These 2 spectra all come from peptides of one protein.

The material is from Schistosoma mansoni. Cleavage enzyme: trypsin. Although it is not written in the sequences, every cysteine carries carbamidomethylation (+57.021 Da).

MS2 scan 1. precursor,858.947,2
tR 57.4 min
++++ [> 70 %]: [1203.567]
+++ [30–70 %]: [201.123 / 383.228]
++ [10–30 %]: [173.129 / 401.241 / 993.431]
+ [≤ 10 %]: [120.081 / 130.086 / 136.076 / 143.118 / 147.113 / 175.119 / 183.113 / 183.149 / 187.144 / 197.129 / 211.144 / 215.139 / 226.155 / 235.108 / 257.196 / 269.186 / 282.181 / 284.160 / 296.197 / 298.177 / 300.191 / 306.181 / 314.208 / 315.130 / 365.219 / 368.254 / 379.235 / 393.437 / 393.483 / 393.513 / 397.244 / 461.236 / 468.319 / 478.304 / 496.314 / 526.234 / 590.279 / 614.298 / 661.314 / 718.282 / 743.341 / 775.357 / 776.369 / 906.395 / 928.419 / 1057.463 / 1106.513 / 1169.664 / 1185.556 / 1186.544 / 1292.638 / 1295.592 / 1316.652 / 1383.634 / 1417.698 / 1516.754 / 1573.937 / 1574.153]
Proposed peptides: {"SIVTLPISMNAENAEK": "very high"}
Fragment ions:
y1 147.113
y4 461.236
y5 590.279
y6 661.314
y7 775.357
y8 906.395
y9 993.431
y10 1106.513
y11 1203.567
y12 1316.652
y13 1417.698
y14 1516.754
b2 201.123
b3 300.191
b4 401.241
y1-17 130.086
y11-18 1185.556
y11-17 1186.544
b2-18 183.113
b3-18 282.181
b4-18 383.228
b5-18 496.314
a2 173.129
int. LP-28 183.149
int. TL-28 187.144
int. TL-18 197.129
int. LP 211.144
int. TL 215.139
int. IVT-18 296.197
int. PIS 298.177
int. IVT 314.208
int. NAE 315.130
int. PISMNA 614.298

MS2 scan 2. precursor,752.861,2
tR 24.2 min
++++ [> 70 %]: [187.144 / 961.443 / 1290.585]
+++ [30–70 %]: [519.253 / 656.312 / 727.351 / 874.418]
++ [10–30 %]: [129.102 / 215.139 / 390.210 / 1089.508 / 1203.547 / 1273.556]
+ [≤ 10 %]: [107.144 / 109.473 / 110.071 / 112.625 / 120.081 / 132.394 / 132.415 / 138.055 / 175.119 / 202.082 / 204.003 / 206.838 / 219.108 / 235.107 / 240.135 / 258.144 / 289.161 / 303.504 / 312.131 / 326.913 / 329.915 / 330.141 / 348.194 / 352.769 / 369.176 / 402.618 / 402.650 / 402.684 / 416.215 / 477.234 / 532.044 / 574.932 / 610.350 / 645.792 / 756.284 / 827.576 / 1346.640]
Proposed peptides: {"TISNQSFAHETNR": "very high"}
Fragment ions:
y1 175.119
y2 289.161
y3 390.210
y4 519.253
y5 656.312
y6 727.351
y7 874.418
y8 961.443
y9 1089.508
y10 1203.547
y11 1290.585
y11^2+ 645.792
b2 215.139
b4 416.215
y11-17 1273.556
a2 187.144
int. SN 202.082
int. SF 235.107
int. SNQ-18 312.131
int. SNQ 330.141
immonium H 110.071
immonium F 120.081

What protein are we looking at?
Ras-associating domain-containing protein (A0A3Q0KQU8).

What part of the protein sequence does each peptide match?
SIVTLPISMNAENAEK (209-224), TISNQSFAHETNR (608-620).

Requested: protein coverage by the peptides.
The covered part amounts to 29 of 1052 residues (3%).